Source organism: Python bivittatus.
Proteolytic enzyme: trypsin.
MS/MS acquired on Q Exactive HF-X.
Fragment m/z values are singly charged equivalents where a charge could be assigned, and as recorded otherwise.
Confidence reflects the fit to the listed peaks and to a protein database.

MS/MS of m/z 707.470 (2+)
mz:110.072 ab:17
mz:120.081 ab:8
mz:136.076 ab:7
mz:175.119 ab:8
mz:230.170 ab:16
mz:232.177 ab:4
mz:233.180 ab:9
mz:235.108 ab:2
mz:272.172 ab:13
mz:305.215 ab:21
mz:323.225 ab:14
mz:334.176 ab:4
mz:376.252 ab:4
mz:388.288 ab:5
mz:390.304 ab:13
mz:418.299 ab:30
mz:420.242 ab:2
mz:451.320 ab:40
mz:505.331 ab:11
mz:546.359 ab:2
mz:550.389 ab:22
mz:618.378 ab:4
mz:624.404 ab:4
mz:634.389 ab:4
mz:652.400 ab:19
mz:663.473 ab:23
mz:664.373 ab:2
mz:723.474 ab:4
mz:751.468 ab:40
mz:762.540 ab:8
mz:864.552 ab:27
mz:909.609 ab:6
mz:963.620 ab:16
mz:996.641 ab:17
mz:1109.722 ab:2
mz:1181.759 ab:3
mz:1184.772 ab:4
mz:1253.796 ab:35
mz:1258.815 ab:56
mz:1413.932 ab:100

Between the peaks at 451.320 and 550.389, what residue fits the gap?
Delta = 99.069; match: valine (V) (residue mass 99.068).

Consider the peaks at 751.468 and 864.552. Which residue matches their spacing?
Subtraction gives 113.084, which matches the residue mass of leucine or isoleucine (L/I) (113.084).

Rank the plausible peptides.
[TMTpro]-ISFVIVK[TMTpro]
Confidence: 99%

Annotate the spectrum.
120.081: Imm-F
235.108: internal SF
305.215: tag ion
334.176: internal SFV
390.304: a1
418.299: b1
451.320: y1
505.331: b2
550.389: y2
624.404: a3
634.389: b3-H2O
652.400: b3
663.473: y3
723.474: a4
751.468: b4
762.540: y4
864.552: b5
909.609: y5
963.620: b6
996.641: y6
1413.932: parent

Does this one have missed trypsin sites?
Missed sites: 0.

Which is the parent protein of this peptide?
Golgin subfamily A member 4 isoform X1 (GOLGA4, A0A9F5IXR8), residues 1305 to 1311.